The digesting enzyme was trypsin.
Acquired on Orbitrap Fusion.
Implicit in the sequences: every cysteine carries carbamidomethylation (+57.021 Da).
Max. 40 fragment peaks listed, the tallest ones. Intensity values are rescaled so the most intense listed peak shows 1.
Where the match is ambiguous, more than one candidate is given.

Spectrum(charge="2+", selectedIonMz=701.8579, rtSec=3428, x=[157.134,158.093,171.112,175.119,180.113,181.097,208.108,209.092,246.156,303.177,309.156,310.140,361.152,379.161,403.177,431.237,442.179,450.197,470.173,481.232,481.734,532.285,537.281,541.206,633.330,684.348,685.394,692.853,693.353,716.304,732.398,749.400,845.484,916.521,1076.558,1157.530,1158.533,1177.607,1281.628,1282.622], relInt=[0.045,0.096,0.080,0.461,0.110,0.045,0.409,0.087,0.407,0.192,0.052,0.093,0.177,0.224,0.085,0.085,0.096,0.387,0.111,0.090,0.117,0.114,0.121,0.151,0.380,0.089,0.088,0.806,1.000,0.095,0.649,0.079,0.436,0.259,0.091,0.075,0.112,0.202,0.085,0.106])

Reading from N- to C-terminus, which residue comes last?
R, arginine.

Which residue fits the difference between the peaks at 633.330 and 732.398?
A residue mass of 99.068, that of valine (V), matches the observed gap of 99.068.

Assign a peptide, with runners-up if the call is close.
QPTCAIVTTAANR
Probability: 99%

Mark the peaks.
- 175.12: y1
- 431.24: y4
- 532.29: y5
- 633.33: y6
- 732.40: y7
- 845.48: y8
- 916.52: y9
- 1076.56: y10
- 1177.61: y11
- 158.09: y1-17
- 208.11: b2-18
- 209.09: b2-17
- 309.16: b3-18
- 310.14: b3-17
- 470.17: b4-17
- 541.21: b5-17
- 692.85: prec-18^2
- 693.35: prec-17^2

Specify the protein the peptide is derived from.
Abasic site processing protein (SPO2901, Q5LPE7, Ruegeria pomeroyi), residues 143 to 155.

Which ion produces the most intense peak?
The ion prec-17^2 gives the peak at m/z 693.353; it corresponds to the whole peptide after loss of ammonia.